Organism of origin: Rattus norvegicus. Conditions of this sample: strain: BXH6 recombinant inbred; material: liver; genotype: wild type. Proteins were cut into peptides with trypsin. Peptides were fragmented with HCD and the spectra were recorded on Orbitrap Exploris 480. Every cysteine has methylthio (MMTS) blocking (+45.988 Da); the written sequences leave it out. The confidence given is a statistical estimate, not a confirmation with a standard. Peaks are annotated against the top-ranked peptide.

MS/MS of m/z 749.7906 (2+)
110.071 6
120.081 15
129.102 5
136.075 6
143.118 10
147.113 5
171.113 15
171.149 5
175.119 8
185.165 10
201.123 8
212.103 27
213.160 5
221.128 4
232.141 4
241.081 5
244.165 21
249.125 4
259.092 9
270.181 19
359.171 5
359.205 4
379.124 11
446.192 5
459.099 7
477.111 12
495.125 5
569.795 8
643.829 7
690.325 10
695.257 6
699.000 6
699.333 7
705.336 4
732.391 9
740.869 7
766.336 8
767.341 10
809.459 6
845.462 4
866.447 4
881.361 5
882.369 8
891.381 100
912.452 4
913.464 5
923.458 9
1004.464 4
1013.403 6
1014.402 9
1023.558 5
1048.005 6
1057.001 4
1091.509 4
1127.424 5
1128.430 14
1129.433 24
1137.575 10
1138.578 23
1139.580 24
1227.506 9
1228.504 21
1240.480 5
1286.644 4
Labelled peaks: y1+ 175.119, y2+ 232.141, y6+ 695.257, y8+ 891.381, y8++ 446.192, y9+ 1004.464, y10+ 1091.509, y11+ 1240.480, b2+ 259.092, b4+ 495.125, b2-H2O+ 241.081, b4-H2O+ 477.111
Top hit: EECSIPVCGQEGR
Match confidence: confident, 99%
Intensity explained: 26%
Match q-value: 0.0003
Protein match: Prothrombin (F2, P18292)
Measured neutral mass: 1497.567 Da
Residues whose order the peaks leave open: P6-V7, C8-E11
Another precursor seems to contribute: GLVVDMDGFEEER, 2+, precursor 748.34. Ions: b2+ 171.113, b3+ 270.181, y6+ 766.336, y7+ 881.361, y9+ 1127.424